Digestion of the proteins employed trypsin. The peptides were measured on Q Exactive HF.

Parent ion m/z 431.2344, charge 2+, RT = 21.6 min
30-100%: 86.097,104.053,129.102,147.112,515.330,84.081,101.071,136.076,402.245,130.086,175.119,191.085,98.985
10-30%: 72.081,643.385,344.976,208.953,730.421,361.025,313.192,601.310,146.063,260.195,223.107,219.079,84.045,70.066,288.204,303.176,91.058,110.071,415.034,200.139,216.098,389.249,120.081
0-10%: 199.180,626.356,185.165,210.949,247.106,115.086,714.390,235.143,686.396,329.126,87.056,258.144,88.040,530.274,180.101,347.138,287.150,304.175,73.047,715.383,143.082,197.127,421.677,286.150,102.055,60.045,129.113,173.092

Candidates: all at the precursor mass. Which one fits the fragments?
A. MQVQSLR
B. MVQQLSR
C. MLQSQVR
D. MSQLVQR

Option D. b and y ion matches: 3 for A, 2 for B, 3 for C and 8 for D.

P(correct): 99%
Peaks accounted for: y1 at 175.12 | y2 at 303.18 | y3 at 402.25 | y4 at 515.33 | y5 at 643.39 | y6 at 730.42 | b2 at 219.08 | b3 at 347.14 | y2-NH3 at 286.15 | y5-NH3 at 626.36 | b3-H2O at 329.13 | a2 at 191.09 | immonium S at 60.05 | immonium V at 72.08 | immonium Q-NH3 at 84.05 | immonium L/I at 86.10 | immonium Q at 101.07 | immonium M at 104.05 | immonium R at 129.11